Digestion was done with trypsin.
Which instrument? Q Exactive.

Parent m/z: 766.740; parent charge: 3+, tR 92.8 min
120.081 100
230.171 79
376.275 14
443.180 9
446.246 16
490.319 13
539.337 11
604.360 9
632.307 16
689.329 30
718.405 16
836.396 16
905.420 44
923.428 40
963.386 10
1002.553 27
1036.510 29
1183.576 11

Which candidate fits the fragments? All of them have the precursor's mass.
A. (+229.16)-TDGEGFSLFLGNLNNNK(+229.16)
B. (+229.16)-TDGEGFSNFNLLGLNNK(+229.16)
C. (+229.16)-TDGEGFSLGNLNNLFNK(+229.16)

(+229.16)-TDGEGFSLFLGNLNNNK(+229.16), listed as A. Series b and y, matched ions: 12 for A, 8 for B and 8 for C.

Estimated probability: 0.99
Peaks accounted for: 120.081 (F immonium), 230.171 (intact tag), 376.275 (y1), 446.246 (b2), 490.319 (y2), 604.360 (y3), 632.307 (b4), 689.329 (b5), 718.405 (y4), 836.396 (b6), 905.420 (b7-H2O), 923.428 (b7), 1002.553 (y7), 1036.510 (b8), 1183.576 (b9)